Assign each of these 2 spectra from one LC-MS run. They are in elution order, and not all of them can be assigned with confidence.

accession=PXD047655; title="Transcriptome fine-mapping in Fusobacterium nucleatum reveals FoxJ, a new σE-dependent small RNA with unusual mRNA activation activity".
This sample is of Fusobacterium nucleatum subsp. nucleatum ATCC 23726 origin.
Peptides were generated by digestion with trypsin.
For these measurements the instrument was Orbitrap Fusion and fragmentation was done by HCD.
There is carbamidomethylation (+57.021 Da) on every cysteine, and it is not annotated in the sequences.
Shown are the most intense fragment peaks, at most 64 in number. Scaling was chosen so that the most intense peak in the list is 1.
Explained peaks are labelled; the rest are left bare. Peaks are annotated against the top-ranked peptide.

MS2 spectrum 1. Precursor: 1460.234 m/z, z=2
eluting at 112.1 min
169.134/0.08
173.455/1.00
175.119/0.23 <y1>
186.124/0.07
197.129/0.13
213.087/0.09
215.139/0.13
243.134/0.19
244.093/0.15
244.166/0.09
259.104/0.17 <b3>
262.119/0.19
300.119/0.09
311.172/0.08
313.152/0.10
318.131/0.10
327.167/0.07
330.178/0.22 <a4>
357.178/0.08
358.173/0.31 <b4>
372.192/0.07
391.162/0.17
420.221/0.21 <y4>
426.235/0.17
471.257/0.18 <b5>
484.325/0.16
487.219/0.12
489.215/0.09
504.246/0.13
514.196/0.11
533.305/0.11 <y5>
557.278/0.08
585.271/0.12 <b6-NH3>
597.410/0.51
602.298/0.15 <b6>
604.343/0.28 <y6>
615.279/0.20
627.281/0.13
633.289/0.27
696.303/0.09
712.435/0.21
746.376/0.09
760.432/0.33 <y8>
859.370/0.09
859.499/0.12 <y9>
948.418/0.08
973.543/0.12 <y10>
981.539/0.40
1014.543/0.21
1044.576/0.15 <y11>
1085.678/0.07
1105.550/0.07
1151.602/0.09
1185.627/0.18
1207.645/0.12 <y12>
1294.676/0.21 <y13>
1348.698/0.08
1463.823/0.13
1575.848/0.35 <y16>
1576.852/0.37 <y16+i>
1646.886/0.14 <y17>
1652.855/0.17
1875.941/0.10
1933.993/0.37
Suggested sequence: GSNVIMIGDGVNDAPALSYANVGVALGSTR via the M+1 peak
Conf.: probable
Lower-ranked matches: GSNVIMIGDGVN[Deamidated]DAPALSYANVGVALGSTR [outside chance]

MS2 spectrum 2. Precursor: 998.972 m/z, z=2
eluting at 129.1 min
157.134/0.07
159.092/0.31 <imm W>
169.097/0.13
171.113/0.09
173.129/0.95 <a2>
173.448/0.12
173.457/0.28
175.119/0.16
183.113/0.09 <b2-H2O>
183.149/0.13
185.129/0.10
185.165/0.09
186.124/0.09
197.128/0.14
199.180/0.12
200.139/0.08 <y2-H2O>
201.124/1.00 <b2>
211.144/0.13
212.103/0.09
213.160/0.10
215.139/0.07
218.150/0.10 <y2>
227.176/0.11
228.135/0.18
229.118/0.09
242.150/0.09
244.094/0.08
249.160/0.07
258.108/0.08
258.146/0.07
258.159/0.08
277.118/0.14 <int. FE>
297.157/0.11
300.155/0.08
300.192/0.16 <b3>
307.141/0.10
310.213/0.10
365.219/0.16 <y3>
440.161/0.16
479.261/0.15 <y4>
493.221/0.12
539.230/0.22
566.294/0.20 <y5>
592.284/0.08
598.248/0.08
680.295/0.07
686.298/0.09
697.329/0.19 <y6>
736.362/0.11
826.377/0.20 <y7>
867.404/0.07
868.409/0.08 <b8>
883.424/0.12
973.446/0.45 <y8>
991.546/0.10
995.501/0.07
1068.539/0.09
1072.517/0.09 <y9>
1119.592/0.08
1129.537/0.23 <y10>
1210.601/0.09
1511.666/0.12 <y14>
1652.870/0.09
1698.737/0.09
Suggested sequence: TVVWN[Ammonia-loss]GPMGVFEMSNFAK
Conf.: favoured